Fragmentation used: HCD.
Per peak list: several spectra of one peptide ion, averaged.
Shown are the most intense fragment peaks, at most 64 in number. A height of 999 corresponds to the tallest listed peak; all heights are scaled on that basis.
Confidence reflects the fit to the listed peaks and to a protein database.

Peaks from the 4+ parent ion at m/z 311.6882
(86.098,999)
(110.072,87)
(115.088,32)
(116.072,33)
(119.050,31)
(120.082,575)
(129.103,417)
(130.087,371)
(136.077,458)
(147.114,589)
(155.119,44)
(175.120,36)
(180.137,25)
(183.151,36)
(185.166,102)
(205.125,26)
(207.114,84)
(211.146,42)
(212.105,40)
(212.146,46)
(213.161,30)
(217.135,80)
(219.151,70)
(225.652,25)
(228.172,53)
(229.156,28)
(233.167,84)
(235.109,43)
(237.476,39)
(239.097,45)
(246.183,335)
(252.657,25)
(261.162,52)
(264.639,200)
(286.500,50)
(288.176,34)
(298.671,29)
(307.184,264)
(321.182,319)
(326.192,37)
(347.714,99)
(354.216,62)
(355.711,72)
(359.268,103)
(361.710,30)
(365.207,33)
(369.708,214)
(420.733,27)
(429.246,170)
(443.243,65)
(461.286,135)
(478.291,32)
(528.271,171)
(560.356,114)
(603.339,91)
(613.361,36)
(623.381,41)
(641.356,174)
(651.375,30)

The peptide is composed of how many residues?
Length: 10 residues.

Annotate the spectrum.
86.098  Imm-L/I
110.072  Imm-H
120.082  Imm-F
129.103  y1-18
130.087  y1-17
136.077  Imm-Y
147.114  y1
180.137  y3^2
183.151  int IP-28
185.166  int LV-28
207.114  a2
211.146  int IP
213.161  int LV
228.172  y2-18
229.156  y2-17
233.167  int FL-28
235.109  b2
246.183  y2
261.162  int FL
264.639  b4^2
307.184  precursor-18^4
321.182  b5^2
359.268  y3
365.207  int AHR
369.708  b6^2
443.243  b7^2
478.291  int AHRI
528.271  b4
613.361  a5
641.356  b5

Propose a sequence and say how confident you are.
{"YAHRIPFLVK": "99%"}

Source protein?
Fructose-bisphosphate aldolase class 1 (fbaB, P0A991), residues 123 to 132.